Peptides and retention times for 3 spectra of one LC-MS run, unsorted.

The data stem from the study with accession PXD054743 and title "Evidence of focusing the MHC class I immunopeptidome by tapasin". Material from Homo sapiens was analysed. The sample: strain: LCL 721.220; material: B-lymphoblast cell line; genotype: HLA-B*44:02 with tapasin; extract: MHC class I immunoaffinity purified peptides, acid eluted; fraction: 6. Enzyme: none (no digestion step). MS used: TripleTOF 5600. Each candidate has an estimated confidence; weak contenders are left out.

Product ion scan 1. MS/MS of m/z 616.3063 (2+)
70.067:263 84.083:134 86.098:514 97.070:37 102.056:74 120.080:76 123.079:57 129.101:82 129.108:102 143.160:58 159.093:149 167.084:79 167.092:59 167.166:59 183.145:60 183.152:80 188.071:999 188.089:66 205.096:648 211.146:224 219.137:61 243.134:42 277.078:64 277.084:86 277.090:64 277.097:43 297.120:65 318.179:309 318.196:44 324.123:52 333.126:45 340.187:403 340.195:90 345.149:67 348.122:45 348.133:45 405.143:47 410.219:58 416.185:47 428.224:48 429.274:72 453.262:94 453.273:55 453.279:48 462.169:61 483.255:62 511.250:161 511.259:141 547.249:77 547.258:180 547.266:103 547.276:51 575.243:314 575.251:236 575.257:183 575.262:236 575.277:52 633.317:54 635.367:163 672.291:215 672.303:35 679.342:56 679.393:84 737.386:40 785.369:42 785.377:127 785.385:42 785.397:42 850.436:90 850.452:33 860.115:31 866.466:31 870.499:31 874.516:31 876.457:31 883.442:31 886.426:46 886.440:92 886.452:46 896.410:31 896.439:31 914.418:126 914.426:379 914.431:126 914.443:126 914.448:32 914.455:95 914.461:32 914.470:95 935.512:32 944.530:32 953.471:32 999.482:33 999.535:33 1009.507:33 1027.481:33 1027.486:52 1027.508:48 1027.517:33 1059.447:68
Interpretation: M[+15.9949]EAGGLPLELW, almost certain, 99%
Labelled peaks: 70.067 immonium P; 86.098 immonium L/I; 102.056 immonium E; 159.093 immonium W; 205.096 y1; 277.084 b2; 318.179 y2; 340.187 int. PLE; 348.122 b3; 405.143 b4; 453.273 int. LPLE; 462.169 b5; 511.250 b6-CH4SO; 547.258 a6; 575.251 b6; 672.303 b7; 785.385 b8; 866.466 y8-H2O; 896.410 b9-H2O; 914.431 b9; 1009.507 b10-H2O; 1027.517 b10
Retention time: 69.1 min

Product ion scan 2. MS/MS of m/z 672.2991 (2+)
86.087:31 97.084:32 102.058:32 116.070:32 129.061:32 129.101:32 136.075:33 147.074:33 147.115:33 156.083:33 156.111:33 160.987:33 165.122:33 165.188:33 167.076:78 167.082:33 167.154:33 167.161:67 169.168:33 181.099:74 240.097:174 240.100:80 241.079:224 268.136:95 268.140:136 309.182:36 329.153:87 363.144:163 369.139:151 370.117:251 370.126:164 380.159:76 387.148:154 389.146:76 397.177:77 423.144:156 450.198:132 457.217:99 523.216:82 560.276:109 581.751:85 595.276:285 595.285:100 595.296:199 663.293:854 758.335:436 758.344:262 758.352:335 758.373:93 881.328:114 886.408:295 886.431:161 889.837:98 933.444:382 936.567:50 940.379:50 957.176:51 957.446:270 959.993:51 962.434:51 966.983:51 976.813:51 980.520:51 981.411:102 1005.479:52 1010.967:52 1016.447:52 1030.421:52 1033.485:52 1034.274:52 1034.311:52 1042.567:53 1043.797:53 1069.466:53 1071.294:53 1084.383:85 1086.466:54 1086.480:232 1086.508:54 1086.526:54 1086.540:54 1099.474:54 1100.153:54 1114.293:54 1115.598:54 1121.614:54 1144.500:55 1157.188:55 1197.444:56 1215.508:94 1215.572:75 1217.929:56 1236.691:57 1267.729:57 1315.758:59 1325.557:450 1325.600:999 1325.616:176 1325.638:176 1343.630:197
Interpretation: QEEAQYQREY, almost certain, 99%
Labelled peaks: 136.075 immonium Y; 240.097 b2-H2O; 241.079 b2-NH3; 369.139 b3-H2O; 370.126 b3-NH3; 387.148 b3; 450.198 y3-NH3; 581.751 b9²⁺; 595.285 y4; 663.293 parent-H2O²⁺; 758.344 y5; 886.408 y6; 957.446 y7; 1016.447 b8-NH3; 1033.485 b8; 1069.466 y8-NH3; 1086.480 y8; 1144.500 b9-H2O; 1215.508 y9
Retention time: 26.5 min

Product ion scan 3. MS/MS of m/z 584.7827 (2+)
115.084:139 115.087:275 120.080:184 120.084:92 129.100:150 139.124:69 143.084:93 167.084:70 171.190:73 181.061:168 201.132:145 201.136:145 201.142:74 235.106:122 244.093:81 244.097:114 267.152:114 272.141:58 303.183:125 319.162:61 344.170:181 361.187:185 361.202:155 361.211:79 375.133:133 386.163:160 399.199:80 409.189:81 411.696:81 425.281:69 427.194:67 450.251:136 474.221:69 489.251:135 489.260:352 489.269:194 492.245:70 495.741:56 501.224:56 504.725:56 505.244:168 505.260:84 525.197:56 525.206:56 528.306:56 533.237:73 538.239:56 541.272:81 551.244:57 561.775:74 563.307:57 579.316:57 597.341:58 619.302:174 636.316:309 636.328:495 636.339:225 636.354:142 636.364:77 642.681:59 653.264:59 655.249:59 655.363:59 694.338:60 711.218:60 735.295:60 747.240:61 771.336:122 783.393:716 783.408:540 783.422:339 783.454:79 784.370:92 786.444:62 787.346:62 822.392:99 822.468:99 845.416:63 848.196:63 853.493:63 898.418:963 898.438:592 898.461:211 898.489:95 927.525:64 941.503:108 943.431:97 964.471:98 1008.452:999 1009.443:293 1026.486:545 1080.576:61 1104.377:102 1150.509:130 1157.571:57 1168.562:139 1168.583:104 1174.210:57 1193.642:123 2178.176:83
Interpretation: AAQDFFQRW, almost certain, 99%
Labelled peaks: 115.087 a2; 120.080 immonium F; 143.084 b2; 344.170 y2-NH3; 361.202 y2; 386.163 b4; 474.221 b8-NH3²⁺; 489.260 y3; 505.244 a5; 533.237 b5; 619.302 y4-NH3; 636.328 y4; 783.393 y5; 898.418 y6; 964.471 b8; 1008.452 y7-H2O; 1009.443 y7-NH3; 1026.486 y7; 1168.562 parent
Retention time: 52.7 min